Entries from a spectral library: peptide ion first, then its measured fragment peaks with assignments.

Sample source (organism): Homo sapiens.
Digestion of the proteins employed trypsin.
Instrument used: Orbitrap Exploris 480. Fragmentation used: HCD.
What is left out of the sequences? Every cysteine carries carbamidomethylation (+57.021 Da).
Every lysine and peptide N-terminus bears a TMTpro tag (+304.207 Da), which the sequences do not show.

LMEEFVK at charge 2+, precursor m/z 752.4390
110.071  355
120.081  468 = Imm-F
136.075  318
143.117  86
158.092  79
159.091  144
169.133  50
171.076  74
171.112  54
173.149  85
175.118  194
183.112  79
201.123  62
213.087  47
216.097  61
230.170  586
232.176  119
233.180  206
242.149  64
255.145  70
305.214  607 = tag ion
322.240  50
323.224  399
376.251  79
388.287  174
390.303  288 = a1
404.282  62
418.298  593 = b1
440.282  87
451.319  1000 = y1
452.746  48
533.324  54
546.355  49
548.372  60
549.338  212 = b2
550.387  268 = y2
564.403  59
582.302  179
603.377  94
650.384  60 = a3
678.380  268 = b3
697.329  52
697.455  256 = y3
716.461  52
779.429  87 = a4
807.422  475 = b4
826.498  166 = y4
901.492  48
926.499  138 = a5
954.490  568 = b5
955.546  85 = y5
1025.563  84 = a6
1053.560  354 = b6
1086.581  217 = y6
1176.599  51
1199.666  125
1274.710  132
1331.736  54
1342.737  122
1343.739  310
1346.751  355
1347.750  362
1348.756  507
1349.755  516
Reliability: confident

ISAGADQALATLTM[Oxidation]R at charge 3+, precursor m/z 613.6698
110.071  114
120.081  261
136.076  155
157.133  136
159.076  63 = internal SA
162.089  67
172.108  61 = internal QA-CO
175.119  291 = y1
187.071  116 = internal AD
200.103  66 = internal QA
226.082  62
230.170  152
244.092  615 = internal DQ
286.050  92
305.214  215 = tag ion
315.130  86 = internal ADQ
316.060  90
317.197  151
323.224  78
338.835  60
352.717  156
359.203  154 = y3-CH4SO
388.288  87
390.303  109 = a1
402.161  87
410.230  102
418.298  616 = b1
423.201  136 = y3
451.320  192
452.278  68
467.456  61
472.287  120 = y4-CH4SO
484.108  105
487.319  87 = b2-H2O
500.775  76
505.329  362 = b2
509.776  264
536.284  61 = y4
573.335  368 = y5-CH4SO
576.367  321 = b3
600.346  70
607.374  122
633.388  1000 = b4
637.332  203 = y5
644.372  772 = y6-CH4SO
663.320  82
704.425  831 = b5
708.369  540 = y6
747.474  68
757.455  472 = y7-CH4SO
819.451  442 = b6
821.454  243 = y7
828.492  191 = y8-CH4SO
840.490  91
841.498  129
843.003  193
892.488  89 = y8
947.511  195 = b7
1018.546  181 = b8
1167.018  61
1236.742  67
1242.883  68
1324.513  66
1529.881  91
Reliability: confident

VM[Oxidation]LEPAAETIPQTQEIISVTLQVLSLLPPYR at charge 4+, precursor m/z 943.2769
120.080  200
136.075  118 = Imm-Y
138.055  73
141.102  69 = internal PA-CO
159.092  50
169.097  146 = internal PA
175.119  60 = y1
201.123  66 = internal IS
213.087  50
215.138  58 = internal TI
226.118  116 = internal PQ
227.102  49 = internal EP
230.113  57 = internal QT
240.133  202 = internal PAA
243.133  50 = internal LE
276.162  51
277.223  200
284.123  95
305.213  129 = tag ion
323.224  831
327.165  100 = internal PQT
369.175  168 = internal EPAA
397.225  98
404.282  103 = b1
435.234  49 = y3
445.751  109
451.318  210
452.213  151
481.270  93
515.259  72 = y4-NH3
516.788  71
532.286  1000 = y4
540.289  74
551.317  190 = b2
551.350  50
564.403  71
584.267  129 = internal PQTQE
622.826  53
645.370  166 = y5
664.402  167 = b3
669.355  69
697.348  184 = internal PQTQEI
729.444  159 = b4-CH4SO
758.454  76 = y6
793.443  964 = b4
810.432  153
845.485  178 = y7
897.532  50 = b6-CH4SO
958.571  166 = y8
961.531  198 = b6
1032.567  59 = b7
1058.637  62
1185.695  107 = y10
1244.652  153 = b9-H2O
1262.661  66 = b9
1263.662  81 = b9 iso1
1298.781  65 = y11
1357.731  80 = b10-H2O
1375.743  93 = b10
1399.825  101 = y12
1400.828  139 = y12 iso1
1585.923  101 = y14
1586.926  108 = y14 iso1
1699.017  73 = y15
Reliability: confident